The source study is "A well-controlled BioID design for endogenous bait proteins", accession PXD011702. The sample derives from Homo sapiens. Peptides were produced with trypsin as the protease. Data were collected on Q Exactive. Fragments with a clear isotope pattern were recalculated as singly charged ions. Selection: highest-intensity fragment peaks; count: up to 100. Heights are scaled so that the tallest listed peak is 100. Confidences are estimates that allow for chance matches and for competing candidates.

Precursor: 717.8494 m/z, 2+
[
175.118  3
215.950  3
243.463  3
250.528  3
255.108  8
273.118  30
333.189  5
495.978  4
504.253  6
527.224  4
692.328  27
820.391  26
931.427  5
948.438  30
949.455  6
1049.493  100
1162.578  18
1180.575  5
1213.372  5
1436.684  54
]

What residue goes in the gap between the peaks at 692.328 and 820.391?
gap=128.063; residue=glutamine (Q); residue mass=128.059

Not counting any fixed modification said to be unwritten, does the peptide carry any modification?
No, nothing to report.

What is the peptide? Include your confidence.
  GSQITQQSTNQSR, 99%

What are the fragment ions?
* 175.118 = y1
* 255.108 = b3-H2O
* 273.118 = b3
* 504.253 = y4
* 692.328 = y6
* 820.391 = y7
* 931.427 = y8-NH3
* 948.438 = y8
* 1049.493 = y9
* 1162.578 = y10

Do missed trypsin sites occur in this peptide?
Zero missed sites.

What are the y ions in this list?
y1, y4, y6, y7, y8, y9 and y10.

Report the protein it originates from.
Cyclin-dependent kinase 9 (CDK9, P50750), residues 346 to 358.